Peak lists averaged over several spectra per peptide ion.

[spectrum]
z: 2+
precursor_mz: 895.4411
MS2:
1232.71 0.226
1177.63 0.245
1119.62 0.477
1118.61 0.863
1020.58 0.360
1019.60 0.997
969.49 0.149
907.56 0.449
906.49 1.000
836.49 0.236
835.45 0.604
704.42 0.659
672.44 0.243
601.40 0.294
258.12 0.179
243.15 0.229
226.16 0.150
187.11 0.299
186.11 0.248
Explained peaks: 187.11 = b2, 672.44 = b6, 704.42 = y7, 835.45 = y8, 836.49 = y8 iso1, 906.49 = y9, 907.56 = y9 iso1, 1019.60 = y10, 1020.58 = y10 iso1, 1118.61 = y11, 1119.62 = y11 iso1
Ranked matches: {"SVDQEIVIAMGSNVGDR": "good, 90%"}
Mods: none
Chemical formula: C73H124N22O28S
Monoisotopic mass: 1788.8676 Da
Explained intensity: 78%
Backbone bonds with an ion: 6 of 16

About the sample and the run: The sample material stems from Zea mays. Fragmentation technique: HCD. MS2 resolution: low (0.5 m/z tolerance).